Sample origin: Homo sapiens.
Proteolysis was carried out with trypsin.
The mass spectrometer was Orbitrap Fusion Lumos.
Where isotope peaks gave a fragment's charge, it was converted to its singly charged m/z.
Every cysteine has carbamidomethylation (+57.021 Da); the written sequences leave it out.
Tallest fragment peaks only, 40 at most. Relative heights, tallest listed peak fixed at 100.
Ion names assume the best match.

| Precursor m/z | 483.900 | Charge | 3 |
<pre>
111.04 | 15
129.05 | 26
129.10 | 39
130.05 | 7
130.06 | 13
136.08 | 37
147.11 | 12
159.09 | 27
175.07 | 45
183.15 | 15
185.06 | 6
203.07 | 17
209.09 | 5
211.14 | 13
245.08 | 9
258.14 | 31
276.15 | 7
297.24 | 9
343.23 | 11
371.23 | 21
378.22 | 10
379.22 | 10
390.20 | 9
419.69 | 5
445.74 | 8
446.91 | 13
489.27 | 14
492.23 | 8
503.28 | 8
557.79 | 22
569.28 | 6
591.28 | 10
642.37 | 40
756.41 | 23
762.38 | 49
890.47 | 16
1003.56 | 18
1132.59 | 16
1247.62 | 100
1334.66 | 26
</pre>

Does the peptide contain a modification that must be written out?
None to report.

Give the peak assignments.
y1 147.11
y2 276.15
y3 390.20
y4 489.27
y6 762.38
y7 890.47
y7++ 445.74
y8 1003.56
y9 1132.59
y10 1247.62
y11 1334.66
b2 203.07
y1-H2O 129.10
y2-H2O 258.14
y9-H2O++ 557.79
b2-H2O 185.06
a2 175.07
DE internal 245.08
ELK internal 371.23
imm(W) 159.09

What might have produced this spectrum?
1. DSDELKSWVNEK, 99%